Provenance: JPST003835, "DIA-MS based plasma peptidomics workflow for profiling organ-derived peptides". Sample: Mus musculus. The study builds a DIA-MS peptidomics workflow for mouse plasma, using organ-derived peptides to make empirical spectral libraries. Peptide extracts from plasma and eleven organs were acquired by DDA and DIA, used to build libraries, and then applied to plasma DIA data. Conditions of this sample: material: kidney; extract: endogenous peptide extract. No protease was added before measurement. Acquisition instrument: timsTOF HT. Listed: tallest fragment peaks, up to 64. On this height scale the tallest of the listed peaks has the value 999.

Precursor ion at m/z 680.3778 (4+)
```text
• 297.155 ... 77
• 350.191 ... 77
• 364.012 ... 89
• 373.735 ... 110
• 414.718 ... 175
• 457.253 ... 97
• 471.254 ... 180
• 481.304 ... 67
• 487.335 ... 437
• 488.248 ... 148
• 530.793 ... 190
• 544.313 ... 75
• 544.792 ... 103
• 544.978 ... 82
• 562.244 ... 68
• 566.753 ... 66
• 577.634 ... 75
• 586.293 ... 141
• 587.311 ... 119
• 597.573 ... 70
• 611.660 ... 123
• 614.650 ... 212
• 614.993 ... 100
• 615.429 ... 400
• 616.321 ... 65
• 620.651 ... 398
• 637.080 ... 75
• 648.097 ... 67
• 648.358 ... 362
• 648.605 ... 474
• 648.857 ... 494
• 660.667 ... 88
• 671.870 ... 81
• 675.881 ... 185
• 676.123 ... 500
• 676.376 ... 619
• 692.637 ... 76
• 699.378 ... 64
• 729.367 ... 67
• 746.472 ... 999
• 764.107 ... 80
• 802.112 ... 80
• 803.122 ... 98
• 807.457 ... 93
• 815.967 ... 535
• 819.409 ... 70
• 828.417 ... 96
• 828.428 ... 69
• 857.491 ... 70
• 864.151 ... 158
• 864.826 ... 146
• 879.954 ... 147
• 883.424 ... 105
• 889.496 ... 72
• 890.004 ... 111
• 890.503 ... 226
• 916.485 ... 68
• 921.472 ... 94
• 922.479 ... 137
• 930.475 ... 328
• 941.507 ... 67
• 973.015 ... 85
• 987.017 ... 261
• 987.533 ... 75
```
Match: (+42.01)-SGKDRIEIFPSRMAQTIMKARLK - near certain
Modifications: acetylation on the N-terminus; Theoretical neutral mass: 2717.4833 Da; Cleavages seen: 11 of 22; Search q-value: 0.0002; Protein: V-type proton ATPase subunit D (Atp6v1d, P57746); Protein's organism: Mus musculus; Observed mass: 2717.482 Da; Residues whose order the peaks leave open: S1-K3, D4-R5, P10-Q15, A20-K23
Fragment ions:
```text
• 297.155 ... 77 "b3-H2O"
• 350.191 ... 77 "b6 2+"
• 364.012 ... 89 "unknown"
• 373.735 ... 110 "y6 2+"
• 414.718 ... 175 "b7 2+"
• 457.253 ... 97 "internal GKDR"
• 471.254 ... 180 "b8 2+"
• 481.304 ... 67 "unknown"
• 487.335 ... 437 "y4"
• 488.248 ... 148 "unknown"
• 530.793 ... 190 "unknown"
• 544.313 ... 75 "y14 3+"
• 544.792 ... 103 "b9 2+"
• 544.978 ... 82 "unknown"
• 562.244 ... 68 "unknown"
• 566.753 ... 66 "unknown"
• 577.634 ... 75 "unknown"
• 586.293 ... 141 "b5"
• 587.311 ... 119 "unknown"
• 597.573 ... 70 "unknown"
• 611.660 ... 123 "unknown"
• 614.650 ... 212 "unknown"
• 614.993 ... 100 "unknown"
• 615.429 ... 400 "y5"
• 616.321 ... 65 "unknown"
• 620.651 ... 398 "b16 3+"
• 637.080 ... 75 "unknown"
• 648.097 ... 67 "unknown"
• 648.358 ... 362 "unknown"
• 648.605 ... 474 "unknown"
• 648.857 ... 494 "unknown"
• 660.667 ... 88 "unknown"
• 671.870 ... 81 "unknown"
• 675.881 ... 185 "p-H2O 4+"
• 676.123 ... 500 "p-NH3 4+"
• 676.376 ... 619 "p-NH3 4+ isotope"
• 692.637 ... 76 "unknown"
• 699.378 ... 64 "b6"
• 729.367 ... 67 "unknown"
• 746.472 ... 999 "y6"
• 764.107 ... 80 "unknown"
• 802.112 ... 80 "y20 3+"
• 803.122 ... 98 "unknown"
• 807.457 ... 93 "y14-NH3 2+"
• 815.967 ... 535 "y14 2+"
• 819.409 ... 70 "unknown"
• 828.417 ... 96 "b7"
• 828.428 ... 69 "unknown"
• 857.491 ... 70 "unknown"
• 864.151 ... 158 "unknown"
• 864.826 ... 146 "unknown"
• 879.954 ... 147 "b15 2+"
• 883.424 ... 105 "unknown"
• 889.496 ... 72 "y15 2+"
• 890.004 ... 111 "y15 2+ isotope"
• 890.503 ... 226 "y15 2+ 2nd isotope"
• 916.485 ... 68 "unknown"
• 921.472 ... 94 "b16-H2O 2+"
• 922.479 ... 137 "unknown"
• 930.475 ... 328 "b16 2+"
• 941.507 ... 67 "b8"
• 973.015 ... 85 "unknown"
• 987.017 ... 261 "b17 2+"
• 987.533 ... 75 "unknown"
```